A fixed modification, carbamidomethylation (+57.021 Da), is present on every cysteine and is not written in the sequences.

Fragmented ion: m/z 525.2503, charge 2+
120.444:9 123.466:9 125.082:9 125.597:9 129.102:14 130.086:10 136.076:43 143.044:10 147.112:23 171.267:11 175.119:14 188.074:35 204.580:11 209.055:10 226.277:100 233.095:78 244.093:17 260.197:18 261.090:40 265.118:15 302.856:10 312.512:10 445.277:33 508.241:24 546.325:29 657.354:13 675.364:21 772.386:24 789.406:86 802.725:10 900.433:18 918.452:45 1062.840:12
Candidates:
1. MENETGQIK, probability 0.99
PTMs: none | Chemical formula: C42H72N12O17S | Mass error: +0.1 ppm | Protein: KOW domain-containing protein (CHLRE_16g652550v5, A8J9D9) | Precursor neutral mass: 1048.486 Da
Peak labels: y(1) +K at 147.11 | y(2) +I at 260.20 | y(4) +GQ at 445.28 | y(5) +T at 546.33 | y(6) +E at 675.36 | y(7) +N at 789.41 | y(8) +E at 918.45 | b(2) +ME at 261.09 | y(1)-H2O at 129.10 | y(1)-NH3 at 130.09 | y(6)-H2O at 657.35 | y(7)-NH3 at 772.39 | y(8)-H2O at 900.43 | a(2) at 233.10 | internal EN at 244.09

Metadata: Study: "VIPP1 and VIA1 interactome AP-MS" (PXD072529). The study covers Synechocystis sp. PCC 6803 and Chlamydomonas reinhardtii. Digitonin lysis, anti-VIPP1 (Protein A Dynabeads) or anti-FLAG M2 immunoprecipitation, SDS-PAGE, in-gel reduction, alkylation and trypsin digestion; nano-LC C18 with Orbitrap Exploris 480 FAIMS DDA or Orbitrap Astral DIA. Conditions of this sample: extract: co-immunoprecipitation eluate, in-gel trypsin digest. The protein sample was treated with trypsin for digestion. The method of fragmentation was HCD.